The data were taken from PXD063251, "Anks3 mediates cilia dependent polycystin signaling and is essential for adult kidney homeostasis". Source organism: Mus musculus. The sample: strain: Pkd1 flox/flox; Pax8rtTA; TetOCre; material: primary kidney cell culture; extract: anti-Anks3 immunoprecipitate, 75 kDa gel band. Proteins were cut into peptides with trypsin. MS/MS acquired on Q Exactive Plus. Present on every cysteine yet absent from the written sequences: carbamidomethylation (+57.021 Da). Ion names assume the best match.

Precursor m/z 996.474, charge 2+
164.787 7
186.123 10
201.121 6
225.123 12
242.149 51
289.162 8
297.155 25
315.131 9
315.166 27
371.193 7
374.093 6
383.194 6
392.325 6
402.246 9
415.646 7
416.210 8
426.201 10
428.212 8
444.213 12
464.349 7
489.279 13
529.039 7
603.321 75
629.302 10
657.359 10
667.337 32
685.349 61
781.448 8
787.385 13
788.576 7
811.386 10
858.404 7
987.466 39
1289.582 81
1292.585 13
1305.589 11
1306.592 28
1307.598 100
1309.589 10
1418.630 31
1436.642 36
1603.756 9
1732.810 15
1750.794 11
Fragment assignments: y3 +GGR (289.16) | y4 +L (402.25) | y5 +S (489.28) | y6 +N (603.32) | y11 (1307.60) | y12 +E (1436.64) | y14^2 +GK (811.39) | y15 +E (1750.79) | b2 +IQ (242.15) | b3 +E (371.19) | b4 +G (428.21) | b6 +KE (685.35) | y7-H2O (787.39) | y11-H2O (1289.58) | y12-H2O (1418.63) | y14-H2O (1603.76) | y15-H2O (1732.81) | b2-NH3 (225.12) | b6-H2O (667.34) | a6 (657.36) | p-H2O^2 (987.47) | int GK (186.12) | int EGK-H2O (297.16) | int QEG (315.13) | int EGK (315.17)
Matches:
- IQEGKEPEEFW[Oxidation]NSLGGR 70%